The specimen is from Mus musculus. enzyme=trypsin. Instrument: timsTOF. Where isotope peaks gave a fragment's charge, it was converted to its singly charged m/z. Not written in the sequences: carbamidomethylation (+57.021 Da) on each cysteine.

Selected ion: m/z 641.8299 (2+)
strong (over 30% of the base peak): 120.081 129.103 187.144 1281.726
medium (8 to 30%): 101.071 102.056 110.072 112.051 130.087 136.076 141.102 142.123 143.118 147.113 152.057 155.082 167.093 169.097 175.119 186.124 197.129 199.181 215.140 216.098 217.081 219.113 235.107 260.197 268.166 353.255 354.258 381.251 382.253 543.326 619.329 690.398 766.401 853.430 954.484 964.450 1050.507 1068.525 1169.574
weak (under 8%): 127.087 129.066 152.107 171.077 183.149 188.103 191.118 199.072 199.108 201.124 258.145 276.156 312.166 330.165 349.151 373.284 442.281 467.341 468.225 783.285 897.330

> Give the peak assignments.
y1 (147.113) | y2 (276.156) | y5 (619.329) | y6 (766.401) | y7 (853.430) | y8 (954.484) | y9 (1068.525) | y10 (1169.574) | b2 (215.140) | y1-H2O (129.103) | y1-NH3 (130.087) | y2-H2O (258.145) | y9-H2O (1050.507) | b2-H2O (197.129) | a2 (187.144) | E immonium (102.056) | F immonium (120.081)

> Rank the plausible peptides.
{"LTNTSFTEIEK": 0.99}

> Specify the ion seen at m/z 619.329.
Ion: y5. m/z: 619.329. Corresponds to the last 5 residues (TEIEK), charge 1+.

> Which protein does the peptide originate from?
ADP-ribosylation factor GTPase-activating protein 3 (Arfgap3, Q9D8S3), residues 237 to 247.

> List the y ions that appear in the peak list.
y1, y2, y5, y6, y7, y8, y9 and y10.

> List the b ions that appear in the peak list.
b2.